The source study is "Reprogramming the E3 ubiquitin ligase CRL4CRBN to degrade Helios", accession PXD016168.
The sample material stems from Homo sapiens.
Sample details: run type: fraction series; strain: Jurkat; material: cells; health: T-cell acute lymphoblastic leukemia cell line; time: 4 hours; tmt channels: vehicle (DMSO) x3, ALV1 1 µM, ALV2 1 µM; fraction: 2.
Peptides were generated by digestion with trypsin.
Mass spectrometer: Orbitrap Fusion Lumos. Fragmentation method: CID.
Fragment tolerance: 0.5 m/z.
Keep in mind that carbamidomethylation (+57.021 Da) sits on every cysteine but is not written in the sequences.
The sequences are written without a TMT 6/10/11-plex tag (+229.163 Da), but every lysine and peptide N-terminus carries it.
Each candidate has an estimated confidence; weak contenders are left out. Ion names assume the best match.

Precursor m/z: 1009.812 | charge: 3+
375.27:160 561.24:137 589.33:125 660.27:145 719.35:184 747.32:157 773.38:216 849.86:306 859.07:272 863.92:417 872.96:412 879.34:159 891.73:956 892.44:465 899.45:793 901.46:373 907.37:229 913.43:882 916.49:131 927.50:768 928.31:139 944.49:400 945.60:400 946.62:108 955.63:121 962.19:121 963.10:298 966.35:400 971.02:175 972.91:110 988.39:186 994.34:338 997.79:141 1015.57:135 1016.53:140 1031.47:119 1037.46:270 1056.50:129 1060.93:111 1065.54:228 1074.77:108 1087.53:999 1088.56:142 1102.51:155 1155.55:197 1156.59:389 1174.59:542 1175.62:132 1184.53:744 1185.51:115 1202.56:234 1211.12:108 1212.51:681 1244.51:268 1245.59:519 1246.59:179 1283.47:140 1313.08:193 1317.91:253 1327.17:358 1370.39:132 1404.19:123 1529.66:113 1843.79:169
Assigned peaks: y3 +SIR 375.27, y5 +DA 561.24, y7 +SA 719.35, y8 +C 879.34, y9 +S 966.35, y10 +A 1037.46, y11 +F 1184.53, y12 +V 1283.47, y17^2 913.43, y18^2 +S(fo) 971.02, b4 660.27, b5 +L 773.38, b6 +Q 901.46, b7 +W 1087.53, b8 +S(fo) 1202.56, b11 +PTE 1529.66, b13^2 +NT 872.96, b14 +V 1843.79, b16^2 +FA 1031.47, b22^2 1327.17, b13-H2O^2 863.92, a8 1174.59, b7 13C 1088.56
Peptide: SVEDLQWS(fo)PTENTVFASCSADASIR (weak); SVEDLQWSPT(fo)ENTVFASCSADASIR (very weak); SVEDLQWSPTENT(fo)VFASCSADASIR (very weak)
Source protein: Glutamate-rich WD repeat-containing protein 1 (GRWD1, Q9BQ67)
Taxon: Homo sapiens